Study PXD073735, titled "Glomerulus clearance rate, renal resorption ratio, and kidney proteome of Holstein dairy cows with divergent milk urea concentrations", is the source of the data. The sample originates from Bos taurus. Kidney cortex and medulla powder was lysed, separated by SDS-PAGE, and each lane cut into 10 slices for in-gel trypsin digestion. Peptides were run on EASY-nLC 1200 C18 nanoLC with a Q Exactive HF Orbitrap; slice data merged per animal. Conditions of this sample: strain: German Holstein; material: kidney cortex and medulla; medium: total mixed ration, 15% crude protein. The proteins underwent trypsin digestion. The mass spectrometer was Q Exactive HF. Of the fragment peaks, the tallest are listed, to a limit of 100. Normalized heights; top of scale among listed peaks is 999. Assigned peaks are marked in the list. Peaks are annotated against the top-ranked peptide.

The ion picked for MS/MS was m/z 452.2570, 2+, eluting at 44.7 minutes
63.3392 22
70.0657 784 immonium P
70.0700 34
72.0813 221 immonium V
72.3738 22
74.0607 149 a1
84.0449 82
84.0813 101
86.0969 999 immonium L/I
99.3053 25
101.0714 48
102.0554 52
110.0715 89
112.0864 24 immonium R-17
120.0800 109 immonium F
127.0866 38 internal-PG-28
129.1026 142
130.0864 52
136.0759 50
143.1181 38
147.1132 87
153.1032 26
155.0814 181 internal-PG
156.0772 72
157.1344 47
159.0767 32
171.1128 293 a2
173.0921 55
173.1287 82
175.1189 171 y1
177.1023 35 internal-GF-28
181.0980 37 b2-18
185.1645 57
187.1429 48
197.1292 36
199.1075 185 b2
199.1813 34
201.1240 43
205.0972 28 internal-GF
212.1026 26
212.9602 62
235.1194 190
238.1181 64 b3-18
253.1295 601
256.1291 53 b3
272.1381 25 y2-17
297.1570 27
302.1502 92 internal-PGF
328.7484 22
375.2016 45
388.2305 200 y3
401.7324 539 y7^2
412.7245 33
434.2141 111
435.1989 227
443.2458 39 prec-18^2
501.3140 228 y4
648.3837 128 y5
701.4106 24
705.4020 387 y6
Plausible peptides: {"TPGFIVNR": "99%"}
Modified residues: none
Chemical formula: C41H66N12O11
Calculated mass: 902.4974 Da
Error: +2.3 ppm
Matched intensity: 65%
Bonds covered: 6 of 7
Observed mass: 902.499 Da
Order not shown by the fragments: V6-N7